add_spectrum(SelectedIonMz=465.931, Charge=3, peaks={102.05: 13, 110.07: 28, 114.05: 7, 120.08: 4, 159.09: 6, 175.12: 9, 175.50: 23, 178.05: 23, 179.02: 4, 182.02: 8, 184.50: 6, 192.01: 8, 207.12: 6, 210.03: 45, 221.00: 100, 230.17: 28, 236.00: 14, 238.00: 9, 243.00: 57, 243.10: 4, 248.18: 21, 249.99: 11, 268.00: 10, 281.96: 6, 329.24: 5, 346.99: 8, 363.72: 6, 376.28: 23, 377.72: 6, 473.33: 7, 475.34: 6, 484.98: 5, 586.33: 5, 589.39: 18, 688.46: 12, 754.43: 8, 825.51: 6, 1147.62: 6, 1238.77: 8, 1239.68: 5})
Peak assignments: [(376.28, "y1"), (475.34, "y2"), (589.39, "y3"), (688.46, "y4"), (825.51, "y5"), (114.05, "b1"), (243.10, "b2"), (102.05, "Imm-E"), (110.07, "Imm-H"), (230.17, "cleaved tag")]
Rank 1: (ac)-AELNTHVNVK(tmt) (99%)
Mods: acetylation on the N-terminus and a TMT 6/10/11-plex tag on K10
Monoisotopic mass: 1394.7721 Da
Explained intensity: 25%
Cleavages seen: 7 of 9
Neutral mass: 1394.771 Da
Order not shown by the fragments: L3-T5

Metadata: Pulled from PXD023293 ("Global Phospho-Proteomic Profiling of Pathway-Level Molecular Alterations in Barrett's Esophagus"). The specimen is from Homo sapiens. Conditions of this sample: material: esophageal biopsy; multiplexed: Barrett's esophagus, paired adjacent normal and non-Barrett's control biopsies. The proteins underwent trypsin digestion. Acquisition was done on Q Exactive HF-X. Fragment peaks have been charge-reduced to 1+ wherever their charge could be determined.